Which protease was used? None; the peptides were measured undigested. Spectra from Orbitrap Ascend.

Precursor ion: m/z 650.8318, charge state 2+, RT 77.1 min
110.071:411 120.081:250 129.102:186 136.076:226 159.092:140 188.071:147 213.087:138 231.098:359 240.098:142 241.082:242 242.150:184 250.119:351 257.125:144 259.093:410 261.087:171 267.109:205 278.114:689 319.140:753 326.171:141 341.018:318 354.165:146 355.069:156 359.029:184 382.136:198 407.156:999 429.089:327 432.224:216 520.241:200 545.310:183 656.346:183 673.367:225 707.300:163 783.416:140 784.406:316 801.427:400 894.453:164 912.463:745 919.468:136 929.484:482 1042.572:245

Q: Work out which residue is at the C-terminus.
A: Tyrosine (Y).

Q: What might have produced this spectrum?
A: EEIQQQLLHY 0.99

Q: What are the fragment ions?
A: 110.071 immonium H | 136.076 immonium Y | 231.098 a2 | 241.082 b2-H2O | 242.150 internal-IQ | 257.125 internal-QQ | 259.093 b2 | 319.140 y2 | 354.165 b3-H2O | 432.224 y3 | 545.310 y4 | 656.346 y5-NH3 | 673.367 y5 | 784.406 y6-NH3 | 801.427 y6 | 912.463 y7-NH3 | 929.484 y7 | 1042.572 y8

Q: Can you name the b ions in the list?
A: b2.

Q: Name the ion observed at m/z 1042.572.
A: m/z 1042.572 is y8: the last 8 residues (IQQQLLHY), charge 1+.

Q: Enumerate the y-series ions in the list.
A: y2, y3, y4, y5, y6, y7 and y8.